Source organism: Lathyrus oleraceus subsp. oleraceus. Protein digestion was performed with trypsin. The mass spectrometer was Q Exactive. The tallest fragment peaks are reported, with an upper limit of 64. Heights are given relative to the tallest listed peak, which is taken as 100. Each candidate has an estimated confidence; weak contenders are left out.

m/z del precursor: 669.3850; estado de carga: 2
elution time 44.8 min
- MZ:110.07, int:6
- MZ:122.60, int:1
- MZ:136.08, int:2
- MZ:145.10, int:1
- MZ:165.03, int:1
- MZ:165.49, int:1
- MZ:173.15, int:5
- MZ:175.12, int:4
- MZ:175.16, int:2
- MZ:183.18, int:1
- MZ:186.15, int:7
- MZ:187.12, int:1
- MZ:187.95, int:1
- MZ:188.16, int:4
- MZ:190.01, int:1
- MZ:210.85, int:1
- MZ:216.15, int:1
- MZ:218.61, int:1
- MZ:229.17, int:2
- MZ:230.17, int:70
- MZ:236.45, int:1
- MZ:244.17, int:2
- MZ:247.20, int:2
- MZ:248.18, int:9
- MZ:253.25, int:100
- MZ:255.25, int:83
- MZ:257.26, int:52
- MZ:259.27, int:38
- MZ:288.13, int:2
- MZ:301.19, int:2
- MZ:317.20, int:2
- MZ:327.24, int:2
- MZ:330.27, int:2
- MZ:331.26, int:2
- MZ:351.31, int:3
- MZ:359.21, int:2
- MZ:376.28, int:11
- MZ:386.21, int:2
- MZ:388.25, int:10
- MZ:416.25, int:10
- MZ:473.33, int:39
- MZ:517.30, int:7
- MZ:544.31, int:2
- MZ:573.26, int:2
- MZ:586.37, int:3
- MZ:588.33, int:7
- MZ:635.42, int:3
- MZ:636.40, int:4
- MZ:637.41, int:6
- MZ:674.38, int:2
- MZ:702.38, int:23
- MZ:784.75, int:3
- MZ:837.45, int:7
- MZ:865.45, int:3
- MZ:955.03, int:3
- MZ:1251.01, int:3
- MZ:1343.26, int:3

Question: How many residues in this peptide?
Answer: 7 residues long.

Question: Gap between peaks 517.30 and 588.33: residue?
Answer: Here the gap is 71.03, a match for alanine (A) with its residue mass of 71.04.

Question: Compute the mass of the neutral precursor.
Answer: 1336.755 Da; that is (m/z − 1.00728) times 2.

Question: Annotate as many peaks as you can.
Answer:
m/z 230.17: tag ion
m/z 473.33: y2
m/z 702.38: b4
m/z 376.28: y1
m/z 388.25: a1
m/z 416.25: b1
m/z 588.33: b3
m/z 837.45: a5
m/z 517.30: b2
m/z 636.40: y3
m/z 865.45: b5
m/z 674.38: a4
m/z 136.08: imm(Y)

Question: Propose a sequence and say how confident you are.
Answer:
* [TMT6plex]-WTANYPK[TMT6plex] - confident, 99%

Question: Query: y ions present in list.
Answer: y1, y2 and y3.